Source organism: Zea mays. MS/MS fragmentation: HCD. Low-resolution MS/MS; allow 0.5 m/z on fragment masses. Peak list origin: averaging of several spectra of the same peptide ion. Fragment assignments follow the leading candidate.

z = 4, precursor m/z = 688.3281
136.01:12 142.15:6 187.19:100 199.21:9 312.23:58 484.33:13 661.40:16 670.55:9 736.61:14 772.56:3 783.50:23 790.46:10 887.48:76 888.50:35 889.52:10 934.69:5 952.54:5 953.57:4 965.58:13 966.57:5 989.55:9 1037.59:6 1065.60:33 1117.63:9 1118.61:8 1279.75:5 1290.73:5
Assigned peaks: 312.23 (y_2); 661.40 (y_5); 790.46 (y_6); 887.48 (y_7); 1117.63 (y_9); 736.61 (y_13^2+); 934.69 (y_17^2+); 783.50 (y_21^3+); 1279.75 (b_12); 772.56 (y_6-H2O); 187.19 (a_2); 952.54 (a_9); 136.01 (imm. Y); 888.50 (y_7 M+1); 1118.61 (y_9 M+1)
Sequence: TLSTLTEHPEGLPGAEETPEYADHR (confidence 0.90)
PTMs: none; Chemical formula: C118H180N32O44; Theoretical neutral mass: 2749.2831 Da; Bonds covered: 8 of 24; Order taken from the database: T1-T4, L5-H8, P9-L12, P13-E16, E17-T18, Y21-D23, H24-R25